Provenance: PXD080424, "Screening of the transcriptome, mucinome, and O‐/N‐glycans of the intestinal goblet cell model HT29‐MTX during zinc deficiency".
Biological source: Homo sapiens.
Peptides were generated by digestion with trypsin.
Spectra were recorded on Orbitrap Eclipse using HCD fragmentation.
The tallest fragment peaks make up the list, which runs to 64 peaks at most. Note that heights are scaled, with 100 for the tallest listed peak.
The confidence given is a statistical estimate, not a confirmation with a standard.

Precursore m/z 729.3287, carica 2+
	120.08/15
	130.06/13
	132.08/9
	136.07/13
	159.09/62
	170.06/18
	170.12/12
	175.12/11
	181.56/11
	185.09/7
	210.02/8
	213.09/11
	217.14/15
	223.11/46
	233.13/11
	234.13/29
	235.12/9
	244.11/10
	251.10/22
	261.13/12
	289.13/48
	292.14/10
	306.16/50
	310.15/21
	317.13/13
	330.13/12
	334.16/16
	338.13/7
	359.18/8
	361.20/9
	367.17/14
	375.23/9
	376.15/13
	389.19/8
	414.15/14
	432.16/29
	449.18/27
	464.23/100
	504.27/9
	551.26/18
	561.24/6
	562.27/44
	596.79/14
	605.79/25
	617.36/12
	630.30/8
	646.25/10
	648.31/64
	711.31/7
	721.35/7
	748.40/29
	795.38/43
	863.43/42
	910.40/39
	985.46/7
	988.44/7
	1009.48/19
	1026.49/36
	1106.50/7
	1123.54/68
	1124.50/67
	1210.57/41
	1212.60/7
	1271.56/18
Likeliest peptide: WFDVDFPSPGPHG
Confidence: 99%
PTMs: none
Calculated mass: 1456.6412 Da
Bonds covered: 11 of 12
Peptide ends: one end was not made by the enzyme
Order not shown by the fragments: H12-G13
Fragment matches: 120.08: immonium F, 159.09: immonium W, 185.09: int PS, 213.09: y2, 235.12: int PH, 292.14: y3-H2O, 306.16: a2, 310.15: y3, 334.16: b2, 367.17: y4, 389.19: y8-H2O++, 449.18: b3, 464.23: y5, 551.26: y6, 630.30: y7-H2O, 648.31: y7, 795.38: y8, 910.40: y9, 1009.48: y10, 1106.50: y11-H2O, 1124.50: y11, 1271.56: y12